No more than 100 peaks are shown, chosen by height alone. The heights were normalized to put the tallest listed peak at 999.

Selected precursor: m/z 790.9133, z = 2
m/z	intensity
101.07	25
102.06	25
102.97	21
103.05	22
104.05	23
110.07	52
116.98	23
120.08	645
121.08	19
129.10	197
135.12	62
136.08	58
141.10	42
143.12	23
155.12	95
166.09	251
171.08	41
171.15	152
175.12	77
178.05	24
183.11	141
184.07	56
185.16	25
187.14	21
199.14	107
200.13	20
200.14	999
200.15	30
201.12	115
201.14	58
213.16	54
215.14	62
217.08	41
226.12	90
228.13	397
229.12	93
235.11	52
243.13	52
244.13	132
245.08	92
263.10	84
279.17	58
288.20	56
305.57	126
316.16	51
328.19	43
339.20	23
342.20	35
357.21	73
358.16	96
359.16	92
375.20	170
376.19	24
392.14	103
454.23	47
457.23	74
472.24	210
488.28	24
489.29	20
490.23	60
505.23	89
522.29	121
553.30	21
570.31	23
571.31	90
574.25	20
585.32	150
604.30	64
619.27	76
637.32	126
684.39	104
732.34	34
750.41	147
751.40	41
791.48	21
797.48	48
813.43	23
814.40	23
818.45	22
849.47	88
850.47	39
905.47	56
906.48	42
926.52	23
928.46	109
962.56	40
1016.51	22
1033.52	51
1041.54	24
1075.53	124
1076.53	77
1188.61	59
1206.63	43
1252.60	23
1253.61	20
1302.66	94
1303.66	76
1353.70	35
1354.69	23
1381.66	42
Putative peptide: NLFDELVLDKDLF (99%)
Modifications: none; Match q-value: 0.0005; Source protein: Murinoglobulin-1 (Mug1, P28665); Organism: Mus musculus; Neutral mass: 1579.812 Da; Specificity: one end was not made by the enzyme
Explained peaks: 102.06 [immonium E]; 120.08 [immonium F]; 121.08 [immonium F M+1]; 166.09 [y1]; 185.16 [int LV-CO]; 200.14 [a2]; 201.12 [int LD-CO]; 201.14 [a2 M+1]; 213.16 [int LV]; 215.14 [int EL-CO]; 217.08 [int DE-CO]; 228.13 [b2]; 229.12 [int LD]; 235.11 [int FD-CO]; 243.13 [int EL]; 244.13 [int DK]; 245.08 [int DE]; 263.10 [int FD]; 279.17 [y2]; 328.19 [int VLD]; 342.20 [int ELV]; 357.21 [int LDK]; 359.16 [int DKD]; 375.20 [b3]; 376.19 [y3-H2O]; 392.14 [int FDE]; 457.23 [int DELV]; 472.24 [int LDKD]; 490.23 [b4]; 505.23 [int LFDE]; 522.29 [y4]; 619.27 [b5]; 637.32 [y5]; 750.41 [y6]; 814.40 [b7-NH3]; 849.47 [y7]; 850.47 [y7 M+1]; 962.56 [y8]; 1188.61 [y10-H2O]; 1206.63 [y10]; 1302.66 [b11]; 1303.66 [b11 M+1]; 1353.70 [y11]

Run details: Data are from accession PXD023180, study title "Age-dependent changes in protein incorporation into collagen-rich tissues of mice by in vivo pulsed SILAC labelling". In terms of species, the sample is from Mus musculus. Sample details: treatment: pulsed SILAC heavy lysine diet. Proteolysis was carried out with trypsin. Precursor fragmentation: HCD.